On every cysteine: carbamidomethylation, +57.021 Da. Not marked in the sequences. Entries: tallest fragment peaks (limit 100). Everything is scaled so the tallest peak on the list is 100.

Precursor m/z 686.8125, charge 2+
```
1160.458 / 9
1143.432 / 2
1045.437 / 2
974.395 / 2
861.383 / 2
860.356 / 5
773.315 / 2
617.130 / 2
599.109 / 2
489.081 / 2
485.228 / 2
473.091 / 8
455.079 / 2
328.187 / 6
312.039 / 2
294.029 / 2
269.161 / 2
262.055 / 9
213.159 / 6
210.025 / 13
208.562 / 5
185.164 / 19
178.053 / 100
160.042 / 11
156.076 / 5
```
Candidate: VLDANSCQSELH
Estimated probability: 99%
Modifications: only the fixed ones
Chemical formula: C55H89N17O22S
Monoisotopic mass: 1371.6089 Da
Precursor error: +1.1 ppm
Intensity explained: 28%
Bonds covered: 8 of 11
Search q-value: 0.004
From protein: Serine/threonine-protein kinase MARK2 (MARK2, Q7KZI7)
Location: 717-728
Organism: Homo sapiens
Neutral mass: 1371.610 Da
Explained peaks:
* 185.164 = a(2)
* 1160.458 = y(10)
* 213.159 = b(2)
* 328.187 = b(3)
* 860.356 = y(7)
* 156.076 = y(1)
* 1143.432 = y(10)-NH3
* 1045.437 = y(9)
* 974.395 = y(8)
* 269.161 = y(2)
* 485.228 = y(4)
* 773.315 = y(6)

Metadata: Taxon: Homo sapiens. Sample details: strain: 293A; material: immunopurified MARK2 gel band from transfected cells; genotype: MARK2-K82R (kinase inactive) overexpression. Proteolytic enzyme: trypsin. Peptides were fragmented with HCD and the spectra were recorded on Q Exactive HF.